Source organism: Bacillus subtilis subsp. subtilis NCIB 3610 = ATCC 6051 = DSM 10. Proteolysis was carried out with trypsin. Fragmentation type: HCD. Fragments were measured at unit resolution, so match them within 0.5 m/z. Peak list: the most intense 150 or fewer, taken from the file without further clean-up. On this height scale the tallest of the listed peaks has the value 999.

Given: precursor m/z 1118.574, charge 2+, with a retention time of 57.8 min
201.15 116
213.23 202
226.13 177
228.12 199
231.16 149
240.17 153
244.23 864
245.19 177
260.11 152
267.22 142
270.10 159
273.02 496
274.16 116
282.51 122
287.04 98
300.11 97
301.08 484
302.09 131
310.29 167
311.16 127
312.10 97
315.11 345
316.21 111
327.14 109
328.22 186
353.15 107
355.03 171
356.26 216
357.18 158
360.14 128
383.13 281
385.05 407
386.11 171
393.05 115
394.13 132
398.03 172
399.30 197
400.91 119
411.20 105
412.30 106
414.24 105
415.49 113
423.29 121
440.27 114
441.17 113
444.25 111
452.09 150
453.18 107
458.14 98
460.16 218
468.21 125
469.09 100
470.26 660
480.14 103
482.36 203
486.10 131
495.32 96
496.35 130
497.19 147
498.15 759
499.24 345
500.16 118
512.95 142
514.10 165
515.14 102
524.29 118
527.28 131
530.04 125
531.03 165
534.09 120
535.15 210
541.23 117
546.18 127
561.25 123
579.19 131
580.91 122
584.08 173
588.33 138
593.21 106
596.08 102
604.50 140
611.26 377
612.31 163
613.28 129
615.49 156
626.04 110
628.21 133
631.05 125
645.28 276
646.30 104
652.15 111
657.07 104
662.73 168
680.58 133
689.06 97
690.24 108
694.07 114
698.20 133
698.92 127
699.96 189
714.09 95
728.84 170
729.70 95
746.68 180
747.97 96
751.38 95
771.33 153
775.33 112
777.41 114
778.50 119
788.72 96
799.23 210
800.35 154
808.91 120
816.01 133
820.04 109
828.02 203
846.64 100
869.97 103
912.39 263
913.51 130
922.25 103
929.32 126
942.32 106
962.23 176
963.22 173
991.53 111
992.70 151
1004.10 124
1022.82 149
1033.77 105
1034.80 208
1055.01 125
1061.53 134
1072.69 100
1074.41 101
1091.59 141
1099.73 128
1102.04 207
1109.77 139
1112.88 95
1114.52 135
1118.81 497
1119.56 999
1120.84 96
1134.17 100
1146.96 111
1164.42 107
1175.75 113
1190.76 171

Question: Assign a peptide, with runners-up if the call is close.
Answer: DPDGLISFTSLQSETGQSLLK (99%)

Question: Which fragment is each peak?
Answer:
ion	m/z
y2	260.11
y4	460.16
y5	588.33
y6	645.28
b4	385.05
b5	498.15
b6	611.26
b7	698.20
b5-H2O	480.14
b6-H2O	593.21
a3	300.11
b5 13C	499.24
b6 13C	612.31
y6 13C	646.30

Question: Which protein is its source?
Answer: Uncharacterized protein YuxK (yuxK, P40761), residues 31 to 51.